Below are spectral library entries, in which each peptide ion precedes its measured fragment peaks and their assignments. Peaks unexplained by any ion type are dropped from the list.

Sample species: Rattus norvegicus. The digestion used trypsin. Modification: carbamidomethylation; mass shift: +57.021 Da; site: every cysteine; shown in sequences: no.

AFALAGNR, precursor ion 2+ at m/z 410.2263
[601.339:367] (y6)
[530.303:211] (y5)
[417.219:292] (y4)
[400.193:61] (y4-NH3)
[346.182:104] (y3)
[329.156:54] (y3-NH3)
[290.149:98] (b3)
[219.112:374] (b2)
[191.117:672] (a2)
[185.128:80] (internal AL)
[175.118:238] (y1)
[158.092:69] (y1-NH3)
[157.133:110] (internal AL-CO)
[120.081:1000] (immonium F)
[112.087:39] (immonium R-NH3)
Match probability: 0.99

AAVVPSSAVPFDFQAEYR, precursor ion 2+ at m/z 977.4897
[1614.764:391] (y14 13C)
[1613.762:363] (y14)
[1271.603:67] (y10)
[1172.539:771] (y9)
[813.390:295] (y6)
[538.261:61] (y4)
[442.230:103] (internal PSSAV)
[360.155:112] (internal PFD)
[343.162:373] (internal PSSA)
[341.219:69] (b4)
[338.182:132] (y2)
[313.223:80] (a4)
[272.124:113] (internal PSS)
[254.114:143] (internal PSS-H2O)
[242.150:1000] (b3)
[197.129:426] (internal VP)
[185.093:86] (internal PS)
[175.119:89] (y1)
[167.082:46] (internal PS-H2O)
[157.097:46] (internal PS-CO)
[143.082:232] (b2)
[136.076:65] (immonium Y)
[120.081:60] (immonium F)
[115.087:91] (a2)
[101.072:57] (immonium Q)
Match probability: 0.99

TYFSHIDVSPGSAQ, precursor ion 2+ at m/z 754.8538
[1032.475:98] (b9-H2O)
[963.454:127] (b8)
[864.386:257] (b7)
[749.359:175] (b6)
[721.364:75] (a6)
[636.275:188] (b5)
[618.265:170] (b5-H2O)
[608.280:176] (a5)
[546.249:69] (y6)
[459.218:423] (y5)
[453.208:127] (internal SHID)
[372.166:84] (internal FSH)
[366.176:92] (internal HID)
[338.181:67] (internal SHI)
[313.149:186] (internal PGSA)
[265.117:103] (b2)
[251.150:74] (internal HI)
[242.113:253] (internal SPG)
[237.123:319] (a2)
[225.097:118] (internal SH)
[224.102:260] (internal SPG-H2O)
[218.113:343] (y2)
[201.086:153] (y2-NH3)
[185.092:74] (internal SP)
[155.081:202] (internal PG)
[147.076:1000] (y1)
[136.075:192] (immonium Y)
[130.050:697] (y1-NH3)
[120.081:92] (immonium F)
[110.071:423] (immonium H)
[101.071:159] (immonium Q)
Match probability: 0.99